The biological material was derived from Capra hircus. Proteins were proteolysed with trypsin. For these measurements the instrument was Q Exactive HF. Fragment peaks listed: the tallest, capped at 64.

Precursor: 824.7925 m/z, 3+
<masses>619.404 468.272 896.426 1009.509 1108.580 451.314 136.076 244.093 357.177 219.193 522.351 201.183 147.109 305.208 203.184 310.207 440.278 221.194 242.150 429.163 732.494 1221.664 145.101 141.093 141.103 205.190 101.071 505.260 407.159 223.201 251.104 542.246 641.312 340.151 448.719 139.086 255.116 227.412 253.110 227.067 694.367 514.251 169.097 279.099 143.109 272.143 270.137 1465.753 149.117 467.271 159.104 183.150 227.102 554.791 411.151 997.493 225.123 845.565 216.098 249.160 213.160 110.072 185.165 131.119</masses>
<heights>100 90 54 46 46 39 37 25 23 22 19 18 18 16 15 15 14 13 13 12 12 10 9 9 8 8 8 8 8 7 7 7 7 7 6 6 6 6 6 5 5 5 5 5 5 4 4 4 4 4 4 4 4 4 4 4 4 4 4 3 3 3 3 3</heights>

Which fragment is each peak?
451.314 y1 +K(+304.21), 522.351 y2 +A, 619.404 y3 +P, 310.207 y3^2+, 732.494 y4 +I, 845.565 y5 +L, 468.272 b1 +(+304.21)-Y, 694.367 b3 +PE, 896.426 b5 +SD, 1009.509 b6 +L, 1108.580 b7 +V, 1221.664 b8 +L, 440.278 a1, 141.103 internal PA-CO, 169.097 internal PA, 185.165 internal LV-CO, 213.160 internal LV, 216.098 internal QD-CO, 227.102 internal PE, 242.150 internal LQ, 244.093 internal QD, 251.104 internal DY-CO, 279.099 internal DY, 357.177 internal LQD, 505.260 internal DYLI, 542.246 internal PESDL, 641.312 internal PESDLV, 101.071 imm. Q, 136.076 imm. Y

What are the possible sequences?
(+304.21)-YPESDLVLQDYLIPAK(+304.21)
Confidence: 99%